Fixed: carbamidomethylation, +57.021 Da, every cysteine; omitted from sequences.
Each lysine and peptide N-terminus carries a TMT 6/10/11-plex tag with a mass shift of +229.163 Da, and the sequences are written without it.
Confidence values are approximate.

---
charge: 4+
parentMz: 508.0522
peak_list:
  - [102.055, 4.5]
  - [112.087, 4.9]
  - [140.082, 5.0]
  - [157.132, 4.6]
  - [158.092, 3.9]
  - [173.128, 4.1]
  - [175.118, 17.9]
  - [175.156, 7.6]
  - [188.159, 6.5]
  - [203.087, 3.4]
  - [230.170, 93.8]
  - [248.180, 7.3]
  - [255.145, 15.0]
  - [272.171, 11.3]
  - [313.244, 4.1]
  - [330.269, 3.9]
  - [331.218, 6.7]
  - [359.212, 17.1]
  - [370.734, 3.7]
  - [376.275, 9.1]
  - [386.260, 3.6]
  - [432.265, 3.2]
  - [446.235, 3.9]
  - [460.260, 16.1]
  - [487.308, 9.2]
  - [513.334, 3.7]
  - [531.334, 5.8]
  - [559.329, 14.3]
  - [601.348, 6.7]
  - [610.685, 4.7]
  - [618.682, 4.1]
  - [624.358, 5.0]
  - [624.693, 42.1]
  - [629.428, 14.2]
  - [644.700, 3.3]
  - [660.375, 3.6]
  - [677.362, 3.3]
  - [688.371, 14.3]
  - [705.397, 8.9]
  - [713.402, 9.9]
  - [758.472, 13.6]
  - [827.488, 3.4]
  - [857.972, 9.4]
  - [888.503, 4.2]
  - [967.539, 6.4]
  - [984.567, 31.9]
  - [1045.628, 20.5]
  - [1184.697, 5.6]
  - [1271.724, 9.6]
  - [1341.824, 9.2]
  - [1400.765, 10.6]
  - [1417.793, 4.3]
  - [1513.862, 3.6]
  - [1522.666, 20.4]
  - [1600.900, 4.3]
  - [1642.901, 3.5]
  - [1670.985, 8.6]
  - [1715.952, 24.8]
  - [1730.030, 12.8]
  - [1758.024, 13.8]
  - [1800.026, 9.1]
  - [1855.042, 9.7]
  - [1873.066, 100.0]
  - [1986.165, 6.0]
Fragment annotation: {"imm E": 102.06, "imm R-NH3": 112.09, "y(1)-NH3": 158.09, "y(1)": 175.12, "tag ion": 230.17, "y(2)-NH3": 255.15, "y(2)": 272.17, "a(1)": 331.22, "b(1)": 359.21, "y(4)-H2O++": 370.73, "a(2)": 432.27, "b(2)": 460.26, "a(3)": 531.33, "b(3)": 559.33, "y(3)": 629.43, "a(4)": 660.38, "b(4)": 688.37, "int. EKPE": 713.40, "y(4)": 758.47, "y(10)-NH3++": 827.49, "y(6)-NH3": 967.54, "y(6)": 984.57, "b(5)": 1045.63, "b(7)": 1271.72, "y(7)": 1341.82, "b(8)": 1400.77, "y(10)": 1670.99, "a(9)": 1730.03, "b(9)": 1758.02}
Suggested sequence: ETVEKPEEKPR
Confidence: very high
Modified residues: only the fixed ones | Elemental formula: C81[13C]12H156N19[15N]3O27 | Monoisotopic mass: 2028.1824 Da | Precursor error: -1.3 ppm | Backbone bonds with an ion: 9 of 10 | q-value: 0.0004 | Protein's organism: Mus musculus | Observed mass: 2028.180 Da | Order not shown by the fragments: P6-E7

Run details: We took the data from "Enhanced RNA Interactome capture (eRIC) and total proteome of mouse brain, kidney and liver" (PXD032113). Organism of origin: Mus musculus. Sample details: strain: C57BL/6J; genotype: wild type. Proteins were cut into peptides with trypsin. Mass spectrometer: Orbitrap Fusion Lumos.